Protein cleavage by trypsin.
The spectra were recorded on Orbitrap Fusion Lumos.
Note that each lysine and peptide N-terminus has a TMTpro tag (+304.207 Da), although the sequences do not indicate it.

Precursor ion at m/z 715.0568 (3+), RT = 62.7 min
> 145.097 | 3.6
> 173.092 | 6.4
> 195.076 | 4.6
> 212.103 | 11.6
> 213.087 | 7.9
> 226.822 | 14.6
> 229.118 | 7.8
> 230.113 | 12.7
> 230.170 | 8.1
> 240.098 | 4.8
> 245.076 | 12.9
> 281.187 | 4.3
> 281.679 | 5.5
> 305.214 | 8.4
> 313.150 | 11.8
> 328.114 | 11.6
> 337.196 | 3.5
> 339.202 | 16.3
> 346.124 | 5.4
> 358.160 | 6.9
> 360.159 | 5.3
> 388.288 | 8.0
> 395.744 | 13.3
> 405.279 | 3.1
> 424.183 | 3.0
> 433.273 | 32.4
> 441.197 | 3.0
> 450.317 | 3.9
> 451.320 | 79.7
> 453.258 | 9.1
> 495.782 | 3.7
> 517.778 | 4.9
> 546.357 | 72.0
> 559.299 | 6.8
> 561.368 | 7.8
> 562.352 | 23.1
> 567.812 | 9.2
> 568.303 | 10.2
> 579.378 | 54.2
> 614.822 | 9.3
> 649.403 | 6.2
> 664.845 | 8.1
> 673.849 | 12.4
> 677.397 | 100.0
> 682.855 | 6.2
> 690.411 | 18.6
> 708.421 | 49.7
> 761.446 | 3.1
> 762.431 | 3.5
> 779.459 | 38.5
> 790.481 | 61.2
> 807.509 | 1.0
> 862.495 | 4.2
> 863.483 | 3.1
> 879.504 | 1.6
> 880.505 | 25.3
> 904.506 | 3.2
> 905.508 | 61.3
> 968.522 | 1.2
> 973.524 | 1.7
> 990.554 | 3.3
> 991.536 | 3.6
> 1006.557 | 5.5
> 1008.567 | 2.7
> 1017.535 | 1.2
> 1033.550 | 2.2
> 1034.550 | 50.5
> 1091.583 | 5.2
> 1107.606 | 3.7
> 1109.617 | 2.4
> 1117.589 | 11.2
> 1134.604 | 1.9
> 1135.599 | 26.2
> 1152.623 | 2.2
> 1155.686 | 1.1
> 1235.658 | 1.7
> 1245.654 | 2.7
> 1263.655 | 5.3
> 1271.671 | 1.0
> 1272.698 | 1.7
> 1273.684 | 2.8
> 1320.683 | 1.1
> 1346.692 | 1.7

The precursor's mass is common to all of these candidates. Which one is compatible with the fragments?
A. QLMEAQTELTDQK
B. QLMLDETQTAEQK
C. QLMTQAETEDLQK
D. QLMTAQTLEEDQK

QLMLDETQTAEQK (B). In terms of matched b and y ions, the counts are 5 for A, 15 for B, 5 for C and 5 for D.

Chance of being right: 99%
Fragment annotation:
145.097	internal TA-CO
173.092	internal TA
212.103	internal TQ-H2O
229.118	internal LD
230.113	internal TQ
245.076	internal DE
281.679	y2-NH3++
305.214	cleaved tag
328.114	internal DET-H2O
346.124	internal DET
358.160	internal LDE
360.159	internal MLD
405.279	a1
433.273	b1
451.320	y1
495.782	y6-H2O++
546.357	b2
561.368	y2-H2O
562.352	y2-NH3
579.378	y2
649.403	a3
677.397	b3
690.411	y3-H2O
708.421	y3
761.446	y4-H2O
762.431	y4-NH3
779.459	y4
790.481	b4
862.495	y5-H2O
863.483	y5-NH3
880.505	y5
905.508	b5
990.554	y6-H2O
991.536	y6-NH3
1006.557	a6
1008.567	y6
1034.550	b6
1107.606	a7
1109.617	y7
1117.589	b7-H2O
1135.599	b7
1235.658	a8
1245.654	b8-H2O
1263.655	b8
1346.692	b9-H2O